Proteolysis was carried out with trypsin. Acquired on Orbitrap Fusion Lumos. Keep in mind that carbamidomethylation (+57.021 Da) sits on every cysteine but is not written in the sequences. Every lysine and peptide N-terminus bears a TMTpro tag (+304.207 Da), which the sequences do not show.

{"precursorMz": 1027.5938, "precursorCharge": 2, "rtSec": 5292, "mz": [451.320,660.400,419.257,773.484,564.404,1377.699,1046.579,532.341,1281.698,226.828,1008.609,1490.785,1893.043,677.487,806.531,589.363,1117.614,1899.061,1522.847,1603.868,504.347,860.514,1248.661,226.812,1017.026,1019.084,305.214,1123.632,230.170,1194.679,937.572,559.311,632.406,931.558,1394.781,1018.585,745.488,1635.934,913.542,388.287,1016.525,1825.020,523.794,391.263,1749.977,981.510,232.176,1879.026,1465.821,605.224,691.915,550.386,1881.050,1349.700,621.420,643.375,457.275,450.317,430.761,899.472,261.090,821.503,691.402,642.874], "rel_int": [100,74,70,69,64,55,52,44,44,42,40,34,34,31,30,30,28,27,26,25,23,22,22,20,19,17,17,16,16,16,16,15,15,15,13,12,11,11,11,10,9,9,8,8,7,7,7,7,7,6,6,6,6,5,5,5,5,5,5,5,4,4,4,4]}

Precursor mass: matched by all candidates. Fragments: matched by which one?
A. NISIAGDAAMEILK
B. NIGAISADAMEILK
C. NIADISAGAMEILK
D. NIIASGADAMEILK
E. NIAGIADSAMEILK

NIGAISADAMEILK, labeled B. Series b and y, matched ions: 18 for A, 26 for B, 16 for C, 20 for D and 20 for E.

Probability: 0.99
Peak assignments:
m/z 261.090: internal ME
m/z 305.214: intact tag
m/z 391.263: a1
m/z 419.257: b1
m/z 451.320: y1
m/z 504.347: a2
m/z 532.341: b2
m/z 564.404: y2
m/z 589.363: b3
m/z 632.406: a4
m/z 643.375: b4-NH3
m/z 660.400: b4
m/z 677.487: y3
m/z 745.488: a5
m/z 773.484: b5
m/z 806.531: y4
m/z 860.514: b6
m/z 913.542: b7-H2O
m/z 931.558: b7
m/z 937.572: y5
m/z 1008.609: y6
m/z 1018.585: precursor-H2O^2
m/z 1019.084: precursor-NH3^2
m/z 1046.579: b8
m/z 1117.614: b9
m/z 1123.632: y7
m/z 1194.679: y8
m/z 1248.661: b10
m/z 1281.698: y9
m/z 1349.700: a11
m/z 1377.699: b11
m/z 1394.781: y10
m/z 1465.821: y11
m/z 1490.785: b12
m/z 1522.847: y12
m/z 1603.868: b13
m/z 1635.934: y13